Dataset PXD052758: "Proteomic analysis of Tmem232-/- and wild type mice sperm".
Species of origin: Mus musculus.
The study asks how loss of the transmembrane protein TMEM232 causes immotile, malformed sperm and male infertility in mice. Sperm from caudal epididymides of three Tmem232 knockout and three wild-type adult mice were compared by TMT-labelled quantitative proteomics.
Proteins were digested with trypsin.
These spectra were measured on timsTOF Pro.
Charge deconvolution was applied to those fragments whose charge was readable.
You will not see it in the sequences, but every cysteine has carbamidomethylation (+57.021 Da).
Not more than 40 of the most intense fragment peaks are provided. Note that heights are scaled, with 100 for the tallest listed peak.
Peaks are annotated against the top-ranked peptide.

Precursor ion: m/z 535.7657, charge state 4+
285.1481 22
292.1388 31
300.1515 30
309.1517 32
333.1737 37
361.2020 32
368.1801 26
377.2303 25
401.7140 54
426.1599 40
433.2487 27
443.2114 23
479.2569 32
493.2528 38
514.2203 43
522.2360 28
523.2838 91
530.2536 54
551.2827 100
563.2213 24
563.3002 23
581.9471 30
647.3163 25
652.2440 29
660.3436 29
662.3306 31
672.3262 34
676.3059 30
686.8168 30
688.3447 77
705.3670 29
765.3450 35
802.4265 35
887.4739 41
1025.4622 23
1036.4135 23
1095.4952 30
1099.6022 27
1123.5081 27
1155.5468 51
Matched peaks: none
Peptide call: no peptide assigned
Precursor neutral mass: 2139.034 Da